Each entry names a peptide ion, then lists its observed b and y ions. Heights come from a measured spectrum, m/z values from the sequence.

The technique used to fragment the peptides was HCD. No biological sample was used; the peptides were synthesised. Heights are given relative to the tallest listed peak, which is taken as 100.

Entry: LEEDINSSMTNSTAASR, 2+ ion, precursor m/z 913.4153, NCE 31
175.119;29 [y1]
243.134;100 [b2]
262.151;17 [y2]
333.188;22 [y3]
372.177;19 [b3]
404.225;15 [y4]
487.203;71 [b4]
505.273;9 [y5]
513.238;4 [y10(2+)]
592.305;14 [y6]
600.288;12 [b5]
670.317;3 [y13(2+)]
706.348;20 [y7]
714.330;3 [b6]
801.362;3 [b7]
807.396;43 [y8]
856.873;1 [y16(2+)]
888.395;1 [b8]
938.436;32 [y9]
1025.468;43 [y10]
1112.500;41 [y11]
1120.483;1 [b10]
1226.543;94 [y12]
1339.627;20 [y13]
1454.654;12 [y14]
1583.697;7 [y15]
1712.739;1 [y16]

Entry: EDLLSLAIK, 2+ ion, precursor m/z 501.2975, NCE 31
147.113;79 [y1]
245.077;37 [b2]
260.197;23 [y2]
322.721;1 [y6(2+)]
331.234;31 [y3]
358.161;15 [b3]
444.318;26 [y4]
531.350;100 [y5]
558.277;1 [b5]
644.434;61 [y6]
757.518;15 [y7]
872.545;4 [y8]

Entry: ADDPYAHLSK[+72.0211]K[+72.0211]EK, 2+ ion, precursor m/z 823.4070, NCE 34
147.113;50 [y1]
187.071;21 [b2]
276.155;17 [y2]
302.098;17 [b3]
399.151;18 [b4]
476.271;32 [y3]
507.285;11 [y7(2+)]
542.803;29 [y8(2+)]
562.214;8 [b5]
624.335;14 [y9(2+)]
633.251;16 [b6]
672.862;100 [y10(2+)]
676.388;12 [y4]
730.375;7 [y11(2+)]
763.420;63 [y5]
770.310;18 [b7]
876.504;57 [y6]
883.394;16 [b8]
1013.563;84 [y7]
1084.600;50 [y8]
1247.663;25 [y9]
1344.716;12 [y10]

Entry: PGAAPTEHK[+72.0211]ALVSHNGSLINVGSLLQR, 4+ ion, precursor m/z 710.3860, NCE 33
155.081;14 [b2]
175.119;15 [y1]
226.119;19 [b3]
297.156;18 [b4]
303.178;4 [y2]
381.182;3 [b8(2+)]
416.262;11 [y3]
481.241;10 [b9(2+)]
490.256;4 [b14(3+)]
516.759;10 [b10(2+)]
528.271;5 [b15(3+)]
529.346;9 [y4]
547.278;12 [b16(3+)]
573.301;5 [b11(2+)]
576.288;28 [b17(3+)]
616.378;13 [y5]
624.299;4 [b7]
673.399;100 [y6]
689.692;7 [b20(3+)]
754.421;4 [y14(2+)]
761.358;5 [b8]
772.468;28 [y7]
820.413;4 [b16(2+)]
863.929;16 [b17(2+)]
886.510;59 [y8]
914.495;5 [y26(3+)]
920.471;25 [b18(2+)]
961.474;4 [b9]
977.013;11 [b19(2+)]
999.595;21 [y9]
1034.035;17 [b20(2+)]
1145.595;5 [b11]
1172.640;5 [y21(2+)]
1244.663;5 [b12]
1256.732;9 [y12]
1370.775;6 [y13]

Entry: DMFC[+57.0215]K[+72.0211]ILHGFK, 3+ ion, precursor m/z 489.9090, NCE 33
147.113;87 [y1]
247.075;45 [b2]
294.181;58 [y2]
351.203;100 [y3]
488.262;70 [y4]
601.346;72 [y5]
714.430;76 [y6]
914.546;78 [y7]

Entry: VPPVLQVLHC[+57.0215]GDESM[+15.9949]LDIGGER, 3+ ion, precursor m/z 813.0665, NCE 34
175.119;100 [y1]
181.095;5 [y3(2+)]
197.128;63 [b2]
266.148;16 [y5(2+)]
294.181;17 [b3]
304.162;8 [y2]
418.204;20 [y4]
531.289;62 [y5]
634.392;13 [b6]
646.315;22 [y6]
759.400;27 [y7]
906.435;8 [y8]
993.467;11 [y9]
1122.510;28 [y10]
1132.040;10 [b21(2+)]
1143.634;11 [b10]

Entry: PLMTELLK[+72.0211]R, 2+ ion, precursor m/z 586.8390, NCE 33
175.119;20 [y1]
211.144;53 [b2]
342.185;6 [b3]
375.235;6 [y2]
443.232;2 [b4]
488.319;9 [y3]
601.403;17 [y4]
685.359;1 [b6]
730.446;19 [y5]
831.493;53 [y6]
962.534;100 [y7]
1075.618;36 [y8]

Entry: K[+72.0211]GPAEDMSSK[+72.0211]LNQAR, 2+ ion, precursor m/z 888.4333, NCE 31
175.119;100 [y1]
246.156;10 [y2]
258.145;12 [b2]
355.198;18 [b3]
374.215;6 [y3]
401.176;3 [b7(2+)]
426.235;20 [b4]
488.208;1 [b9(2+)]
488.258;14 [y4]
488.265;14 [y8(2+)]
555.277;8 [b5]
601.342;14 [y5]
670.304;6 [b6]
675.820;3 [y11(2+)]
759.865;25 [y13(2+)]
765.859;2 [b13(2+)]
788.375;7 [y14(2+)]
801.345;15 [b7]
801.458;2 [y6]
975.409;1 [b9]
975.522;14 [y8]
1106.562;13 [y9]
1175.525;1 [b10]
1221.589;15 [y10]
1350.632;15 [y11]
1402.652;3 [b12]
1421.669;12 [y12]
1518.722;5 [y13]
1575.743;3 [y14]

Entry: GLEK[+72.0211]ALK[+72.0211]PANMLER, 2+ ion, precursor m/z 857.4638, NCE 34
171.113;5 [b2]
175.119;28 [y1]
300.155;5 [b3]
304.162;4 [y2]
417.246;2 [y3]
500.271;7 [b4]
571.309;8 [b5]
662.329;3 [y5]
684.393;4 [b6]
733.366;3 [y6]
830.419;100 [y7]
1030.535;33 [y8]
1143.619;33 [y9]
1214.656;34 [y10]
1414.772;5 [y11]

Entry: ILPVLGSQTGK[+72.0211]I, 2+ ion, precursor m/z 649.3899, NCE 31
132.102;78 [y1]
227.175;100 [b2]
324.228;44 [b3]
332.218;48 [y2]
389.239;31 [y3]
423.297;96 [b4]
490.287;36 [y4]
536.306;2 [y10(2+)]
536.381;50 [b5]
593.402;13 [b6]
618.346;11 [y5]
705.378;6 [y6]
808.493;4 [b8]
875.483;17 [y8]
909.540;6 [b9]
966.562;7 [b10]
1071.604;11 [y10]
1166.678;7 [b11]

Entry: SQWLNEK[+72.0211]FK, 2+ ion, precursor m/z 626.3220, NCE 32
147.113;13 [y1]
216.098;100 [b2]
294.181;13 [y2]
402.177;20 [b3]
494.297;22 [y3]
515.261;3 [b4]
518.777;2 [y7(2+)]
582.806;1 [y8(2+)]
623.340;14 [y4]
737.383;52 [y5]
758.347;1 [b6]
850.467;48 [y6]
958.463;1 [b7]
1036.546;69 [y7]

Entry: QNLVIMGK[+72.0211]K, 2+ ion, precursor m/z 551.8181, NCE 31
147.113;48 [y1]
243.109;28 [b2]
347.229;34 [y2]
356.193;27 [b3]
404.250;30 [y3]
455.261;3 [b4]
535.291;82 [y4]
568.345;2 [b5]
648.375;100 [y5]
747.443;49 [y6]
756.407;9 [b7]
860.527;22 [y7]
974.570;3 [y8]

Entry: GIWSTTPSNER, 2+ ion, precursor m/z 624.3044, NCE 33
171.113;13 [b2]
175.119;27 [y1]
301.648;13 [y5(2+)]
304.162;3 [y2]
357.192;9 [b3]
418.204;2 [y3]
444.224;4 [b4]
505.237;5 [y4]
602.289;100 [y5]
703.337;39 [y6]
804.385;55 [y7]
891.417;86 [y8]
1077.496;23 [y9]